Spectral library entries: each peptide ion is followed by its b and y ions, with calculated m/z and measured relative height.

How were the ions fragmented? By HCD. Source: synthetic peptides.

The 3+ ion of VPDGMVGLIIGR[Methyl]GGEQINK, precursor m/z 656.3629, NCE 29
147.113 75 y1
197.128 150 b2
261.156 175 y2
312.155 75 b3
369.177 50 b4
374.240 25 y3
500.217 200 b5
502.298 50 y4
543.307 75 y10++
599.286 75 b6
599.849 125 y11++
684.902 800 y13++
733.395 50 b15++
734.436 625 y14++
797.424 100 b16++
799.956 125 y15++
828.467 675 y16++
853.967 50 b17++
882.475 150 b9
885.980 999 y17++
934.507 474 y18++
972.522 25 y9
995.559 25 b10
1085.606 50 y10

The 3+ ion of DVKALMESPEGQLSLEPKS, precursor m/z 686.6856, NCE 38
106.050 10 y1
215.103 50 b2
234.145 200 y2
287.166 20 y5++
331.198 999 y3
343.198 40 b3
414.235 200 b4
460.240 100 y4
527.319 180 b5
592.812 70 y11++
636.328 20 y12++
658.359 130 b6
660.356 360 y6
743.366 20 b14++
773.440 160 y7
787.402 90 b7
874.434 120 b8
901.499 30 y8
958.520 150 y9
1087.563 60 y10
1184.616 50 y11
1285.609 20 b12

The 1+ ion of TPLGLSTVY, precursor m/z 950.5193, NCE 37
182.081 50 y1
199.108 330 b2
281.150 60 y2
312.192 300 b3
369.213 999 b4
482.297 240 b5
569.329 70 b6
670.377 10 b7

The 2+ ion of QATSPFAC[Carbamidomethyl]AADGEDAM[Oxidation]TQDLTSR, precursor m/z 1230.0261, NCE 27
175.119 87 y1
200.103 87 b2
262.151 261 y2
301.151 130 b3
363.199 348 y3
388.183 130 b4
476.283 217 y4
591.310 348 y5
632.304 87 b6
703.341 174 b7
719.368 174 y6
820.416 261 y7
863.372 130 b8
914.378 87 y17++
967.451 174 y8
1005.446 130 b10
1036.438 999 y19++
1038.488 217 y9
1079.954 304 y20++
1120.473 217 b11
1130.478 130 y21++
1153.515 261 y10
1177.494 43 b12
1282.558 87 y11
1339.579 565 y12
1421.564 87 b14
1454.606 348 y13
1525.643 304 y14
1596.681 391 y15
1756.711 304 y16
1827.748 130 y17

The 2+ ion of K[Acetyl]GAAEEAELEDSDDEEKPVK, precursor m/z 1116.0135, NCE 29
147.113 110 y1
228.134 260 b2
246.181 20 y2
299.171 999 b3
343.234 679 y3
370.208 300 b4
471.329 280 y4
499.251 290 b5
600.372 80 y5
628.294 220 b6
699.331 180 b7
729.414 180 y6
828.373 250 b8
844.441 180 y7
931.413 20 y16++
941.457 160 b9
959.468 80 y8
966.931 50 y17++
1002.450 100 y18++
1030.961 80 y19++
1042.961 20 b19++
1046.500 300 y9
1070.500 80 b10
1161.527 330 y10
1185.527 90 b11
1272.559 100 b12
1290.570 420 y11
1387.586 60 b13
1403.654 400 y12
1532.696 210 y13
1603.733 250 y14
1732.776 160 y15
1760.698 20 b16
1861.818 60 y16
1888.793 20 b17

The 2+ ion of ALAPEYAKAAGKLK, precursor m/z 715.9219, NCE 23
185.128 120 b2
256.166 100 b3
260.197 50 y2
445.313 20 y4
516.350 20 y5
587.388 40 y6
588.343 999 y11++
623.861 490 y12++
642.869 90 b13++
645.324 20 b6
680.403 20 y13++
786.520 30 y8
915.493 20 b9
949.583 30 y9
986.531 20 b10
1078.625 20 y10
1171.647 30 b12
1175.678 150 y11
1246.715 20 y12
1284.731 20 b13

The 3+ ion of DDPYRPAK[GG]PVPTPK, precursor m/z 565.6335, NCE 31
147.113 40 y1
231.061 250 b2
244.166 360 y2
319.697 70 y6++
328.114 20 b3
345.213 20 y3
440.766 30 y7++
442.266 290 y4
524.811 50 y9++
529.257 40 b8++
541.334 30 y5
602.862 150 y10++
627.317 10 b10++
638.387 500 y6
647.278 40 b5
684.393 340 y11++
732.920 999 y12++
815.368 30 b7
1048.615 20 y9
1057.506 20 b8

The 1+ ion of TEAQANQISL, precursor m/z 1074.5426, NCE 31
231.098 460 b2
302.135 320 b3
430.193 360 b4
501.230 509 b5
615.273 430 b6
743.332 999 b7

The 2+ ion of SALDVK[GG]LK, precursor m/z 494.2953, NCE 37
147.113 90 y1
159.076 579 b2
260.197 200 y2
272.160 70 b3
387.187 90 b4
502.335 639 y3
601.403 589 y4
716.430 999 y5
829.514 420 y6
900.551 20 y7